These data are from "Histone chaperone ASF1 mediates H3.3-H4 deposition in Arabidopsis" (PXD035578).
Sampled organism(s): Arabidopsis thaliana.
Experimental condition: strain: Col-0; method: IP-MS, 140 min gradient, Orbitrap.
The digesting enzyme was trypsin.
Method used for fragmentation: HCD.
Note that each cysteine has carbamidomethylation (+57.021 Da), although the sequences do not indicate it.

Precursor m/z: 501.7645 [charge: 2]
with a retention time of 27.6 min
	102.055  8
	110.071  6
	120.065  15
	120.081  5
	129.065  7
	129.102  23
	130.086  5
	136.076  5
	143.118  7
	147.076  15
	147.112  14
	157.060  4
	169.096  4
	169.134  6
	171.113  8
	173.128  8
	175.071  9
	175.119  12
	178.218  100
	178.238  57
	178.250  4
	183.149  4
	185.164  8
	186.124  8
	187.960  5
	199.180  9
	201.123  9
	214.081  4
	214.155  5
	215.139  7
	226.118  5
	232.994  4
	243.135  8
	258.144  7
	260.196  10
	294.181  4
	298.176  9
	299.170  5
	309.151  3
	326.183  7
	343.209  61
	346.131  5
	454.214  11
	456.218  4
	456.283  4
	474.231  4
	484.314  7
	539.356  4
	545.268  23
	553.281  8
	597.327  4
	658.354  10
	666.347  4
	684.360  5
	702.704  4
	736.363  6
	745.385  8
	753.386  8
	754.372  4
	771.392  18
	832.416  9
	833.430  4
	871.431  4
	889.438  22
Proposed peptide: LGSSLSDPAR
Reliability: 99%
Calculated monoisotopic mass: 1001.5142 Da
Bonds covered: 7 of 9
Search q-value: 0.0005
Fragment matches: 175.119 (y1 +R) | 343.209 (y3 +PA) | 545.268 (y5 +SD) | 658.354 (y6 +L) | 745.385 (y7 +S) | 832.416 (y8 +S) | 889.438 (y9 +G) | 171.113 (b2 +LG) | 258.144 (b3 +S) | 326.183 (y3-NH3) | 871.431 (y9-H2O) | 143.118 (a2)